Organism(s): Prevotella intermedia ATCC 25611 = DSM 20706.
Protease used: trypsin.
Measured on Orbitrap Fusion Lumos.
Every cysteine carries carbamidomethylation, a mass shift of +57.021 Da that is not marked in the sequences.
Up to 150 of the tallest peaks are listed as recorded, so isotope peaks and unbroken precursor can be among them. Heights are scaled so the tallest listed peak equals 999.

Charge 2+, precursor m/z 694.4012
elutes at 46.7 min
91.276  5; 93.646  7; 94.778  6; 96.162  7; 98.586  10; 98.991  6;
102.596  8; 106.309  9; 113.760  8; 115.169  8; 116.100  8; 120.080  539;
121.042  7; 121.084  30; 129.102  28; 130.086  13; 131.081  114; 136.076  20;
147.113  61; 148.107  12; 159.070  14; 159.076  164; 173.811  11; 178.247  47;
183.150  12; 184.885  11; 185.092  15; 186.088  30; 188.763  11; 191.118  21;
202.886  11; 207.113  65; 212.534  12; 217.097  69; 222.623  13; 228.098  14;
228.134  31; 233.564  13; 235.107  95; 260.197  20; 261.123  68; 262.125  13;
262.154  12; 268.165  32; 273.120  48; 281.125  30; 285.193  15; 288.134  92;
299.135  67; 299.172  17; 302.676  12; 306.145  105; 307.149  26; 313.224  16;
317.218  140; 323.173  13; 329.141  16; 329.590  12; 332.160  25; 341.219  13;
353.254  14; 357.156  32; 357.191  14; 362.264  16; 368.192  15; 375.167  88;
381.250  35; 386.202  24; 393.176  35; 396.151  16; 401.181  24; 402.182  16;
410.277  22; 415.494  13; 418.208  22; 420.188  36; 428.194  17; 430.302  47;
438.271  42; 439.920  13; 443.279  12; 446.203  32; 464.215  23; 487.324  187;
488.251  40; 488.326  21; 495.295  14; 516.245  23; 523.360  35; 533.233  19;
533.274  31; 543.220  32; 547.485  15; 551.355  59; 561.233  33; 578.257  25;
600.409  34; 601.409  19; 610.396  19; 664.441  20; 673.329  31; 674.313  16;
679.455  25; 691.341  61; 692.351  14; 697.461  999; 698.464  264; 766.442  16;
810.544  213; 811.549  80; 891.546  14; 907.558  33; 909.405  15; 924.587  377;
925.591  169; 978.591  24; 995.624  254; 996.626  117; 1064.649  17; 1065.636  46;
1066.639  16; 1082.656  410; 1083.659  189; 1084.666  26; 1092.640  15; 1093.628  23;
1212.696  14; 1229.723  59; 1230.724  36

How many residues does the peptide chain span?
Number of residues: 14.

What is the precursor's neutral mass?
The calculation (m/z − 1.00728) × 2 returns 1386.788 Da.

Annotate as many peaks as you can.
F immonium (120.080) | F immonium isotope (121.084) | y1-H2O (129.102) | y1-NH3 (130.086) | a2 (131.081) | y1 (147.113) | b2 (159.076) | int. AN (186.088) | int. FS-CO (207.113) | int. FS-H2O (217.097) | int. NL (228.134) | int. FS (235.107) | y2 (260.197) | int. PIG (268.165) | int. SAN (273.120) | b3-H2O (288.134) | int. ANL (299.172) | b3 (306.145) | b3 isotope (307.149) | y3 (317.218) | int. IGLG (341.219) | b4-H2O (375.167) | int. LPIG (381.250) | int. SANL (386.202) | b4 (393.176) | int. FSAN (420.188) | y4 (430.302) | int. NLPI (438.271) | b5-H2O (446.203) | b5 (464.215) | y5 (487.324) | y5 isotope (488.326) | int. PIGLGI (551.355) | b6-NH3 (561.233) | b6 (578.257) | y6 (600.409) | y6 isotope (601.409) | b7-H2O (673.329) | b7-NH3 (674.313) | b7 (691.341) | b7 isotope (692.351) | y7 (697.461) | y7 isotope (698.464) | y8 (810.544) | y8 isotope (811.549) | y9-NH3 (907.558) | y9 (924.587) | y9 isotope (925.591) | y10-NH3 (978.591) | y10 (995.624) | y10 isotope (996.626) | y11-H2O (1064.649) | y11-NH3 (1065.636) | y11-NH3 isotope (1066.639) | y11 (1082.656) | y11 isotope (1083.659) | y11 2nd isotope (1084.666) | y12-NH3 (1212.696) | y12 (1229.723) | y12 isotope (1230.724)

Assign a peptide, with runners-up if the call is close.
SAFSANLPIGLGIK
Conf.: very strong

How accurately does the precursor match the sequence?
theoretical_mz=694.4008; error=+0.5 ppm.

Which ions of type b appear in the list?
b2, b3, b4, b5, b6 and b7.

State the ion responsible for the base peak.
The peak at m/z 697.461 comes from y7, that is, the last 7 residues (PIGLGIK), charge 1+.